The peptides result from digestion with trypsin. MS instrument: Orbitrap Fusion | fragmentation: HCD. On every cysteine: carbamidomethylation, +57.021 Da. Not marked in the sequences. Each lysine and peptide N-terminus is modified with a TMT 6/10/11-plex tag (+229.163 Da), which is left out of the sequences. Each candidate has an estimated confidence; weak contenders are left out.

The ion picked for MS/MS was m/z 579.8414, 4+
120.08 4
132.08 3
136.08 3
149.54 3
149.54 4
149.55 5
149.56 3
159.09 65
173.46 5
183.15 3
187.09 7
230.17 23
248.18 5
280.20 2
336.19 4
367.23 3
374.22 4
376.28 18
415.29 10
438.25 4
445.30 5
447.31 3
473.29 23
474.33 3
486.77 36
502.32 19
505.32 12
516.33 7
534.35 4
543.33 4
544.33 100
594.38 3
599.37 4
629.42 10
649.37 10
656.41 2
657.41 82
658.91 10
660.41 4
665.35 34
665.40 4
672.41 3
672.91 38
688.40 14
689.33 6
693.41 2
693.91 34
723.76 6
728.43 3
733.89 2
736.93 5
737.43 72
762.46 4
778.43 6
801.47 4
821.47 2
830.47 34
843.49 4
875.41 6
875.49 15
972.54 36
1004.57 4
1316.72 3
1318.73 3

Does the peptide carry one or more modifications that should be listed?
No, there is none to report.

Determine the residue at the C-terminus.
K, lysine.

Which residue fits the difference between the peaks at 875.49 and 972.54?
Spacing 97.05 -> proline (P), residue mass 97.05.

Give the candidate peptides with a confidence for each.
GSVAIWSGKPPICEK [firm]

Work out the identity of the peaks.
159.09 imm W, 230.17 tag ion, 374.22 b2, 376.28 y1, 415.29 internal GK, 438.25 y5(2+), 445.30 a3, 473.29 b3, 486.77 y6(2+), 502.32 internal SGK, 505.32 y2, 516.33 a4, 544.33 b4, 599.37 internal SGKP, 629.42 a5, 657.41 b5, 665.35 y3, 665.40 y7(2+), 672.91 b9(2+), 688.40 internal WSGK, 693.91 y8(2+), 728.43 y9-H2O(2+), 737.43 y9(2+), 778.43 y4, 821.47 y10-H2O(2+), 830.47 y10(2+), 843.49 b6, 875.49 y5, 972.54 y6

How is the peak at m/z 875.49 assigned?
Peak at m/z 875.49, assigned y5: the last 5 residues (PICEK), charge 1+.

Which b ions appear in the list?
b2, b3, b4, b5, b6 and b9.

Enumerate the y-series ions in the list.
y1, y2, y3, y4, y5, y6, y7, y8, y9 and y10.

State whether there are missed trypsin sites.
No site was missed.